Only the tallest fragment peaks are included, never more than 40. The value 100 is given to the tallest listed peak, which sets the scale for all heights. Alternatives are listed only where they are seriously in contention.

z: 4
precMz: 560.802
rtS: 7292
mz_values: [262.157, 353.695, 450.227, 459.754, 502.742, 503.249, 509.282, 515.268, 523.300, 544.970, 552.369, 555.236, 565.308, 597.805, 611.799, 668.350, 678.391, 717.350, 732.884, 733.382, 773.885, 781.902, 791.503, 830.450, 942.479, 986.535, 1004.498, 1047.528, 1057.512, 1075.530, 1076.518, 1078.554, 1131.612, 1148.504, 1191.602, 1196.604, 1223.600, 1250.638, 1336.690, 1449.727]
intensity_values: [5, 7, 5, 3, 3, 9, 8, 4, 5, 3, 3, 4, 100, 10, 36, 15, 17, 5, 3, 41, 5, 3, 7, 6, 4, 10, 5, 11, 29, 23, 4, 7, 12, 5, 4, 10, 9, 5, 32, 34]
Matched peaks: y5 565.308, y6 678.391, b6 733.382, b9 1004.498, b9(2+) 502.742, b10 1075.530, b11(2+) 611.799, b12(2+) 668.350, b13 1449.727, b14(2+) 781.902, b8-H2O(2+) 450.227, b10-H2O 1057.512, a10 1047.528
Proposed sequence: DLRNPHPSSAFLNLIGFVSR
Reliability: high, 90%
Other candidates: nothing close
Modifications: none; Chemical formula: C101H158N30O28; Share of listed intensity explained: 63%; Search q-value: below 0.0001; Protein: Biliverdin reductase A (BLVRA, P53004); Residues: 26-45; Species: Homo sapiens; Measured neutral mass: 2239.179 Da

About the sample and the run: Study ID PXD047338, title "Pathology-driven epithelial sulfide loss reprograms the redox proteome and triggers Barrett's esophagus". Biological source: Homo sapiens. Sample details: material: esophageal biopsy. Protease: trypsin. Mass spectrometer used: timsTOF Pro 2.